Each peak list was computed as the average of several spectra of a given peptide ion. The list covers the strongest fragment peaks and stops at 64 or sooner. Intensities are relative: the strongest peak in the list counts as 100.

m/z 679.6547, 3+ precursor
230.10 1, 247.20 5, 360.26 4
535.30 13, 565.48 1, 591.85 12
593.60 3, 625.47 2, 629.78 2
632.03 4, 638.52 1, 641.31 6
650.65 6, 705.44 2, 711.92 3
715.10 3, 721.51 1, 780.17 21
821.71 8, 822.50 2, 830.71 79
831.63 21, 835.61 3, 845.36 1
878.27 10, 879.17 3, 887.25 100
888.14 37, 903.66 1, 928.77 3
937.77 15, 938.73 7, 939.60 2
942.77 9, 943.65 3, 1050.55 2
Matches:
- YTITDQQHTDWITC(+57.02)VR	90%
Formula: C88H133N25O29S; Calculated monoisotopic mass: 2035.9422 Da; Matched intensity: 68%; Order not shown by the fragments: D5-H8, T9-I12, T13-R16
What each peak is: 535.30 -> y4, 1050.55 -> y8, 780.17 -> y12(2+), 830.71 -> y13(2+), 887.25 -> y14(2+), 591.85 -> y14(3+), 937.77 -> y15(2+), 247.20 -> b2-H2O, 360.26 -> b3-H2O, 821.71 -> y13-H2O(2+) or y13-NH3(2+), 878.27 -> y14-H2O(2+) or y14-NH3(2+)

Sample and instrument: The material is from Plasmodium falciparum. Peptide fragmentation: CID. MS2 resolution: low (0.5 m/z tolerance).